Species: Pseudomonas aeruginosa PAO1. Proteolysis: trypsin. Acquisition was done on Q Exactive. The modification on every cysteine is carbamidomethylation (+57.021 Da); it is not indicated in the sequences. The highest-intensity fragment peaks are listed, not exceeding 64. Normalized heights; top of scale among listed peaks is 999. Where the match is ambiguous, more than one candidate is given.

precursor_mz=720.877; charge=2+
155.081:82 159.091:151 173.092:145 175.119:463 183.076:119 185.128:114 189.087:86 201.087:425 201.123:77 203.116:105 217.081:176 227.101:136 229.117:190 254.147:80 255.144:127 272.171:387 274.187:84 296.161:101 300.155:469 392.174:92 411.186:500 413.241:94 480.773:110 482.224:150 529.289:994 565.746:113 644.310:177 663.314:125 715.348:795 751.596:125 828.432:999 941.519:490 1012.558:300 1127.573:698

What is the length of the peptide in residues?
13 residues in total.

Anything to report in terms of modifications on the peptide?
No, none to report.

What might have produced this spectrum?
EALDALLADWAPR (99%)

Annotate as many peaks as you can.
mz,ion
159.09,immonium W
173.09,a2
175.12,y1
183.08,b2-H2O
185.13,int(AL)
201.09,b2
201.12,int(LD-CO)
229.12,int(LD)
255.14,y2-NH3
272.17,y2
296.16,b3-H2O
300.16,int(ALD)
411.19,b4-H2O
413.24,int(LDAL)
482.22,b5-H2O
529.29,y4
644.31,y5
715.35,y6
828.43,y7
941.52,y8
1012.56,y9
1127.57,y10

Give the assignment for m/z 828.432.
m/z 828.432 is assigned as y7, that is, the last 7 residues (LADWAPR), charge 1+.

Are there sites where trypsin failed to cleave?
There are none.